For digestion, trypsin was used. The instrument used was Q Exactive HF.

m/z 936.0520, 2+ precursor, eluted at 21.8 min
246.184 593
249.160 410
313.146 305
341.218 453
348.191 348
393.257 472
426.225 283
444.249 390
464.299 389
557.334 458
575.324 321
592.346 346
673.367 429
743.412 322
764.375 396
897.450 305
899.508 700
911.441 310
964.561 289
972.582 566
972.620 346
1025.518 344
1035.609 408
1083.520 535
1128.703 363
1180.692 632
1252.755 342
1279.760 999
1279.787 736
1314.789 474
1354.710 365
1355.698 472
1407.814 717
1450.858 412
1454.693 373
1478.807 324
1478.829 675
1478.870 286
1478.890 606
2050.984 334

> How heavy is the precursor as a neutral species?
Taking the proton mass 1.00728 off the m/z and then multiplying by 2 gives 1870.089 Da.

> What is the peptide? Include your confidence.
TAISALWRPALVQAFVK (99%)

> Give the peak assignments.
y2 246.18; int. LVQ 341.22; y3 393.26; b5 444.25; b6 557.33; y5-NH3 575.32; y5 592.35; b7 743.41; b8 899.51; y9 972.58; y10 1128.70; b11 1180.69; b12 1279.76; y11 1314.79; b13 1407.81; a14 1450.86; b14 1478.83

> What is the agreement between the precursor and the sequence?
m/z (calc) = 936.0487; error = +3.5 ppm.

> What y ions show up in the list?
y2, y3, y5, y9, y10 and y11.